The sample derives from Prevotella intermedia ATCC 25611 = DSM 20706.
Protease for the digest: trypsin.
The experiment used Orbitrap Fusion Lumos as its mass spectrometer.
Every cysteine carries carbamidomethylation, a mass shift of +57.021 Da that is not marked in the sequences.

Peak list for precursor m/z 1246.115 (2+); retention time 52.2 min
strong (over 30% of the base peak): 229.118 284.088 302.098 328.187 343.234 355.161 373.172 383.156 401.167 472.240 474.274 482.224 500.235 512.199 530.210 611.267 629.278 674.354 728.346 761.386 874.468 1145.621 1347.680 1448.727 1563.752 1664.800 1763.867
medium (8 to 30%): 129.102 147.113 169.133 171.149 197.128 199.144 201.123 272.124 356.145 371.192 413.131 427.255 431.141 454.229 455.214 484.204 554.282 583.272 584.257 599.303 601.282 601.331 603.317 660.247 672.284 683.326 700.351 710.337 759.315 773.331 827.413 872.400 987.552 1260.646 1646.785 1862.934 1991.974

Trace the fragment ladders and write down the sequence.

Charge 2+ and m/z 1246.115 put the neutral mass of the precursor at 2490.215 Da.

y ladder, read from the C-terminal end, beginning with water plus a proton (19.018):
y1 147.113: +128.095 = K
y3 343.234: +196.121 = a mass that would fit P + V
y4 474.274: +131.040 = M
y5 603.317: +129.043 = E
y6 674.354: +71.037 = A
y7 761.386: +87.032 = S
y8 874.468: +113.082 = L/I
y9 987.552: +113.084 = L/I
y11 1145.621: +158.069 = a mass that would fit A + S, or G + T
y12 1260.646: +115.025 = D
y13 1347.680: +87.034 = S
y14 1448.727: +101.047 = T
y15 1563.752: +115.025 = D
y16 1664.800: +101.048 = T
y17 1763.867: +99.067 = V
y18 1862.934: +99.067 = V
y19 1991.974: +129.040 = E
What remains between the final y ion and the whole peptide (MH+)? 499.25 = a gap of unknown composition

b series (read from the N-terminus; start 1.007, a proton):
b? 302.098: +301.091 = a mass that would fit D + W
b? 401.167: +99.069 = V
b? 500.235: +99.068 = V
b? 629.278: +129.043 = E
b? 728.346: +99.068 = V
b? 827.413: +99.067 = V

So far the sequence reads (301.091 Da)VVEVVTDTSD(158.069 Da)LLSAEM(196.121 Da)K, with masses in place of the unread parts. L stands for leucine or isoleucine, which have the same mass.

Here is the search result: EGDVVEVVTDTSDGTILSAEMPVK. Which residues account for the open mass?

301.091 = EGD (calculated 301.091)
158.069 = GT (calculated 158.069)
196.121 = PV (calculated 196.121)
The whole peptide comes to 2490.205 Da, against 2490.215 measured.

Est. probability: 99%
Ions assigned:
m/z 129.102: y1-H2O
m/z 147.113: y1
m/z 169.133: PV-CO internal
m/z 171.149: VV-CO internal
m/z 197.128: PV internal
m/z 199.144: VV internal
m/z 201.123: VT internal
m/z 229.118: VE internal
m/z 272.124: GDV internal
m/z 284.088: b3-H2O
m/z 302.098: b3
m/z 328.187: VVE internal
m/z 343.234: y3
m/z 371.192: GDVV internal
m/z 373.172: a4
m/z 383.156: b4-H2O
m/z 401.167: b4
m/z 427.255: VVEV internal
m/z 472.240: a5
m/z 474.274: y4
m/z 482.224: b5-H2O
m/z 500.235: b5
m/z 601.282: a6
m/z 603.317: y5
m/z 611.267: b6-H2O
m/z 629.278: b6
m/z 674.354: y6
m/z 700.351: a7
m/z 710.337: b7-H2O
m/z 728.346: b7
m/z 761.386: y7
m/z 827.413: b8
m/z 874.468: y8
m/z 987.552: y9
m/z 1145.621: y11
m/z 1260.646: y12
m/z 1347.680: y13
m/z 1448.727: y14
m/z 1563.752: y15
m/z 1646.785: y16-H2O
m/z 1664.800: y16
m/z 1763.867: y17
m/z 1862.934: y18
m/z 1991.974: y19